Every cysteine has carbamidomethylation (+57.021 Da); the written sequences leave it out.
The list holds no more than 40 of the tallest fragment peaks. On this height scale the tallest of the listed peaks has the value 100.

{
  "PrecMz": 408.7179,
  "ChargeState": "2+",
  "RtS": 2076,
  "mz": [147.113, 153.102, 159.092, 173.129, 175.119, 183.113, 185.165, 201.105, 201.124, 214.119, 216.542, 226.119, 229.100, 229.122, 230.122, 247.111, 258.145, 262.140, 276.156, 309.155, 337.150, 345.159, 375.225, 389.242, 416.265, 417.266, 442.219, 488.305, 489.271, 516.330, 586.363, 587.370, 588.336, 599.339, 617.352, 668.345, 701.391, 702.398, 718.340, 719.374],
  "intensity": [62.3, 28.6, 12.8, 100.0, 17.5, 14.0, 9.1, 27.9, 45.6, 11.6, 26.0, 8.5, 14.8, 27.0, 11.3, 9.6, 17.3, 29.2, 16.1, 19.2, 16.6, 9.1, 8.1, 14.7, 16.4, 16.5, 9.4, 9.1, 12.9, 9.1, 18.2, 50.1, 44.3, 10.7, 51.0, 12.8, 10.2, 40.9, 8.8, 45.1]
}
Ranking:
- PMVNLDK | 99%
Chemical formula: C35H61N9O11S; Theoretical neutral mass: 815.4211 Da; Bond coverage: 6 of 6; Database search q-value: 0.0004; Precursor neutral mass: 815.421 Da; Order taken from the database: none
Marked peaks:
147.11 → y1
719.37 → y6
588.34 → y5
262.14 → y2
201.11 → a2
229.10 → b2
489.27 → y4
442.22 → b4
345.16 → int. MVN
375.23 → y3

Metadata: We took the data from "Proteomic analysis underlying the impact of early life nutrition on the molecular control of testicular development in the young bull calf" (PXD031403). Sample: Bos taurus. Holstein bull calves were fed a high or moderate plane of nutrition for the first 12 weeks of life. Testes parenchyma proteomes were compared to see how early life nutrition affects testicular development. Experimental condition: material: testes parenchyma. Digested with trypsin. Acquisition details: instrument Q Exactive, fragmentation HCD.